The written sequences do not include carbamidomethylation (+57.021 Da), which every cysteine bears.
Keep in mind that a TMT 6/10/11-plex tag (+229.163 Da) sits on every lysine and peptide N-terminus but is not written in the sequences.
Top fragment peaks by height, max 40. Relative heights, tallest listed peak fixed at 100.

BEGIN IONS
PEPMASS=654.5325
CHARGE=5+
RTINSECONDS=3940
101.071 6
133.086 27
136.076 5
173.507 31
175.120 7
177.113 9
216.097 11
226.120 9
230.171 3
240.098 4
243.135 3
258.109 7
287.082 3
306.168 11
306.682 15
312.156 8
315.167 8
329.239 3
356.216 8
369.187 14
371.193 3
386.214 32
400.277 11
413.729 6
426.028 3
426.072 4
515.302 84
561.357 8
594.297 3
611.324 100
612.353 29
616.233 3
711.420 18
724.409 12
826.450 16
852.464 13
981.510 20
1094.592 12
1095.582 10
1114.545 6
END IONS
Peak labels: 175.120 (y1); 386.214 (y3); 611.324 (y5); 306.168 (y5²⁺); 724.409 (y6); 852.464 (y7); 981.510 (y8); 1094.592 (y9); 329.239 (b1); 400.277 (b2); 515.302 (b3); 612.353 (b4); 711.420 (b5); 826.450 (b6); 1114.545 (b9); 369.187 (y3-NH3); 594.297 (y5-NH3); 216.097 (SQ internal); 226.120 (PQ internal); 240.098 (EQ-H2O internal); 243.135 (IE internal); 258.109 (EQ internal); 312.156 (DPV internal); 315.167 (SNL internal); 371.193 (IEQ internal); 101.071 (Imm-Q); 230.171 (cleaved tag)
Best match: VADPVDSSNLDTCGSISQVIEQLPQPNR (almost certain, 99%)
Molecular formula: C134[13C]4H227N38[15N]O50S
Theoretical neutral mass: 3267.6244 Da
Precursor error: +0.5 ppm
Bonds covered: 14 of 27
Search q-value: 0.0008
Protein: TP53-binding protein 1 (TP53BP1, Q12888)
Measured neutral mass: 3267.626 Da
Order taken from the database: S7-N9, L10-V19, P24-Q25, P26-N27

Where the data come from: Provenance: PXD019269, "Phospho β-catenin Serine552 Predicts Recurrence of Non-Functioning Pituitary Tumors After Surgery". Sample organism: Homo sapiens. Conditions of this sample: material: pituitary tumour tissue; clinical group: non-functioning pituitary tumour; extract: TiO2 phosphopeptide enrichment; tmt channels: non-invasive/non-recurrent (126), invasive (127, 129), recurrent (130); fraction: bRPLC fraction 2. Protease: trypsin. The instrument in this experiment was LTQ Orbitrap; ions were fragmented by HCD.